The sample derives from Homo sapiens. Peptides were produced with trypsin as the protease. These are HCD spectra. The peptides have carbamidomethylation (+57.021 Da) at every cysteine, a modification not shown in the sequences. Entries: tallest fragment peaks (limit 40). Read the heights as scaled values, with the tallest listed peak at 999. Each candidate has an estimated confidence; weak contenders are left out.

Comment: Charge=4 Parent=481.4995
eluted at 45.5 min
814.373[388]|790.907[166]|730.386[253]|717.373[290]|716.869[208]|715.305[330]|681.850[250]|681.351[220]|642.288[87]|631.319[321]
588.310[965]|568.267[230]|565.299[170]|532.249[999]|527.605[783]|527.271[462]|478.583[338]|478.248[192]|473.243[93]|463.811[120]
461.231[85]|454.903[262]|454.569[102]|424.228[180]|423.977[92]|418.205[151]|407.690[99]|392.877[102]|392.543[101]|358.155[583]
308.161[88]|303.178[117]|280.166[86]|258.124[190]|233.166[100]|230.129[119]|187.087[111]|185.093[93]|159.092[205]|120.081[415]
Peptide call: ETLFAWPDKKSNEMVK, high
Modifications: none; Chemical formula: C87H135N21O26S; Precursor error: +4.2 ppm; Explained intensity: 46%; Backbone bonds with an ion: 6 of 15; Protein match: Cysteine dioxygenase type 1 (CDO1, Q16878); Protein positions: 104-119; Organism: Homo sapiens; Precursor neutral mass: 1921.969 Da; Residues the ladder does not order: E1-T2, P7-N12, E13-K16
Identified fragments: Imm-F 120.081; Imm-W 159.092; y10³⁺ 392.543; y10³⁺ M+1 392.877; y14⁴⁺ 423.977; y14⁴⁺ M+1 424.228; y11³⁺ 454.569; b12³⁺ 473.243; y12³⁺ 478.248; y13³⁺ 527.271; y13³⁺ M+1 527.605; y10²⁺ 588.310; y11²⁺ 681.351; y11²⁺ M+1 681.850; y12²⁺ 716.869; y12²⁺ M+1 717.373